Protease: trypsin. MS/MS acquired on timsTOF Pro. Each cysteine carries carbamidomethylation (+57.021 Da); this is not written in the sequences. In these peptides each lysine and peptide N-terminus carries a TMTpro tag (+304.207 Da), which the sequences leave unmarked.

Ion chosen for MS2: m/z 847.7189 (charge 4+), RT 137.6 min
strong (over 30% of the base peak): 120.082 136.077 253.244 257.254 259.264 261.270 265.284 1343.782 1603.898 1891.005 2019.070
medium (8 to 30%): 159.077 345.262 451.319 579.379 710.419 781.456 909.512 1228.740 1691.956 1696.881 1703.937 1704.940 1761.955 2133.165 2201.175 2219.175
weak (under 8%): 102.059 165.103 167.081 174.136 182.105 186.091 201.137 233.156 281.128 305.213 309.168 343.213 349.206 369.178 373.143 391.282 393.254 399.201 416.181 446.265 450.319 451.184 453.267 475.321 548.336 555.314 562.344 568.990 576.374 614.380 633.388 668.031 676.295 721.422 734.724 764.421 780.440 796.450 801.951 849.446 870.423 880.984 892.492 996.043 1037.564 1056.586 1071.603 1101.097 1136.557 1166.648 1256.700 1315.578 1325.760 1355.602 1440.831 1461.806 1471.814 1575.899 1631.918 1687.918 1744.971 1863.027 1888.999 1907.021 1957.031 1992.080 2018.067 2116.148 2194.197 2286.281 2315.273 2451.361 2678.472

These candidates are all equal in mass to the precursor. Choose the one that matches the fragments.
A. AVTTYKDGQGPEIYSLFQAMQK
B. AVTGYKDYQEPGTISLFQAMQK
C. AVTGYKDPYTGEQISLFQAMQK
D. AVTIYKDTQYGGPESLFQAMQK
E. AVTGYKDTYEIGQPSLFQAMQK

C fits best. b and y ions with a match: 12 for A, 18 for B, 21 for C, 12 for D and 17 for E.

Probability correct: 0.99
Assignments:
451.319,y1
579.379,y2
710.419,y3
781.456,y4
909.512,y5
1056.586,y6
1256.700,y8
475.321,b2
576.374,b3
633.388,b4
796.450,b5
1228.740,b6
1343.782,b7
1440.831,b8
1603.898,b9
1704.940,b10
1761.955,b11
1891.005,b12
2019.070,b13
2219.175,b15
1166.648,b16(2+)
562.344,y2-NH3
764.421,y4-NH3
892.492,y5-NH3
1325.760,b7-H2O
1687.918,b10-NH3
2201.175,b15-H2O
1101.097,b15-H2O(2+)
2315.273,b16-NH3
1575.899,a9
159.077,internal TG
416.181,internal TGEQ
451.184,internal YTGE
548.336,internal KD
676.295,internal PYTGEQ
120.082,imm(F)
136.077,imm(Y)
305.213,whole tag